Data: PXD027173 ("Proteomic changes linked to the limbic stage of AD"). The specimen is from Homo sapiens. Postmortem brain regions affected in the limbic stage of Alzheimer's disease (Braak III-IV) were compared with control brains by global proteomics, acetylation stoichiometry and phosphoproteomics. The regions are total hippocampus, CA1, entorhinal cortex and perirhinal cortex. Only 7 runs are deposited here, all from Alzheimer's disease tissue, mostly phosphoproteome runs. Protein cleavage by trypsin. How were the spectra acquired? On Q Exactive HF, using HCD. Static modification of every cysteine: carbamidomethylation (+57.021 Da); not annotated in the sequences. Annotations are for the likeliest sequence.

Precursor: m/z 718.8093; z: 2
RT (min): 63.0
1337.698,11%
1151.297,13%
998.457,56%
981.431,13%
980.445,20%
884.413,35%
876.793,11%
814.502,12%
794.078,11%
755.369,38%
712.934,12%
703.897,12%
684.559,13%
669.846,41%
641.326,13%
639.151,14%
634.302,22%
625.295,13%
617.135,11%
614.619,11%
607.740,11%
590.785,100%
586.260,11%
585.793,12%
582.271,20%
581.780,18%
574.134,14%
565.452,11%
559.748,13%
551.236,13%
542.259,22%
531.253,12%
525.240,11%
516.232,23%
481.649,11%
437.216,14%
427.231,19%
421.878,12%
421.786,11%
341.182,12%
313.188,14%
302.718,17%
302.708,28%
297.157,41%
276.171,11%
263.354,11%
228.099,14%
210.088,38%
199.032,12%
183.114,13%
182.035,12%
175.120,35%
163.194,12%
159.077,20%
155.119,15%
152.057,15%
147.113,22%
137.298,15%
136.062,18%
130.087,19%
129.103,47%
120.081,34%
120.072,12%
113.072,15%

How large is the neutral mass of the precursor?
With 1.00728 as the proton mass, (m/z − 1.00728) × 2 = 1435.604 Da.

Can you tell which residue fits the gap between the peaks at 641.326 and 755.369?
Delta = 114.043; match: asparagine (N) (residue mass 114.043).

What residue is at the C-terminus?
Leucine or isoleucine, symbol L/I.

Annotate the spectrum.
427.231 [y4], 542.259 [y5 +D], 641.326 [y6 +V], 755.369 [y7 +N], 884.413 [y8 +E], 998.457 [y9 +N], 159.077 [b2 +AS], 980.445 [y9-H2O], 981.431 [y9-NH3], 590.785 [y11-H3PO4++], 634.302 [y12-H3PO4++], 228.099 [b3-H3PO4], 341.182 [b4-H3PO4], 525.240 [b10-H3PO4++]

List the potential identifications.
ASS(+79.97)LNENVDHSAL 95%

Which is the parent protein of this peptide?
Neurabin-2 (PPP1R9B, Q96SB3), residues 98 to 110.

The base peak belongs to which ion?
Ion: y11-H3PO4++. m/z: 590.785. Corresponds to the last 11 residues (SLNENVDHSAL), charge 2+ after loss of phosphoric acid.

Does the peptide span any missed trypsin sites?
None.

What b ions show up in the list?
b2.